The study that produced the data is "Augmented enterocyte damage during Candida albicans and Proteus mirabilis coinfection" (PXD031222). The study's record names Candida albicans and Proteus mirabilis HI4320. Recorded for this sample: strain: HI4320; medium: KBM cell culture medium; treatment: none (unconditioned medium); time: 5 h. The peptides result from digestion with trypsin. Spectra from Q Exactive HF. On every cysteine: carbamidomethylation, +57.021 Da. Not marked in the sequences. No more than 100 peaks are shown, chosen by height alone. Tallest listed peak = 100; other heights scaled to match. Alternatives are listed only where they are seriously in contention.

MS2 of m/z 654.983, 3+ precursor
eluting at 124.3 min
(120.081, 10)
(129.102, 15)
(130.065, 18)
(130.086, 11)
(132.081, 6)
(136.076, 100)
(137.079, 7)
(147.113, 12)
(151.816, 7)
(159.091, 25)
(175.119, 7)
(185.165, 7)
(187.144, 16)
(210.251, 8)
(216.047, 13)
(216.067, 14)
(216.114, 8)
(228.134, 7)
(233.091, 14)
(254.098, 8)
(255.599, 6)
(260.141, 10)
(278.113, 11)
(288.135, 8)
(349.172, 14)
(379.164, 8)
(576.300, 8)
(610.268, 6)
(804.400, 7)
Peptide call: YNTWTLGWHDIVQSDK
Estimated confidence: probable, 90%
Competing matches: none found
PTMs: none
Bond coverage: 6 of 15
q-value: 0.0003
Order not fixed by the main ion series: Y1-N2, W4-H9, D10-I11, V12-Q13, S14-D15
Fragment ions:
- y1-H2O, 129.102
- y1-NH3, 130.086
- Y immonium, 136.076
- Y immonium isotope, 137.079
- y1, 147.113
- W immonium, 159.091
- int(VQ), 228.134
- int(TW-CO), 260.141
- b2, 278.113
- int(TW), 288.135
- y3, 349.172
- b3, 379.164
- y5, 576.300
- y7, 804.400